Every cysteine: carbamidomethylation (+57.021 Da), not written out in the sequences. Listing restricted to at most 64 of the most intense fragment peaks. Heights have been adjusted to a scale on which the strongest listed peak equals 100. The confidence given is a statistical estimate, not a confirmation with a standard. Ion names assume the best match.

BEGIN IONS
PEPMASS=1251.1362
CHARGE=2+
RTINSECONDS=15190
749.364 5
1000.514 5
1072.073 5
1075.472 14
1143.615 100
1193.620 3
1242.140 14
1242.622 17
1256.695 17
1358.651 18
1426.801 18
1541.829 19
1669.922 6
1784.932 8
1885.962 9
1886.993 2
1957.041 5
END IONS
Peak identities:
1143.615,y11
1541.829,y15
1426.801,y14
1358.651,b13
1242.622,precursor-NH3^2
1256.695,y12
1075.472,b10
1669.922,y16
749.364,y7
1957.041,y19
1193.620,y23^2
Interpretation: DGSVWATDKDGLIPALLAAEMTAR
Conf.: fairly high
Modified residues: none; Mass error: -2.1 ppm; Matched intensity: 84%; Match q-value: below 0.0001; Source protein: Phosphoglucomutase (pgm, Q88GY7); Location: 402-425; Organism: Pseudomonas putida; Observed mass: 2500.258 Da; Residues whose order the peaks leave open: G2-W5, A6-D8, G11-L12, P14-L17, A18-R24

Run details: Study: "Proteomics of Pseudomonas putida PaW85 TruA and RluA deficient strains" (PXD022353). Species: Pseudomonas putida KT2440. Experimental condition: strain: PaW85 (KT2440 isogenic); material: whole cells; genotype: rluA deletion; medium: M9 glucose + casamino acids; time: mid-log phase. Proteins were cut into peptides with trypsin. The measurements were made on LTQ Orbitrap XL.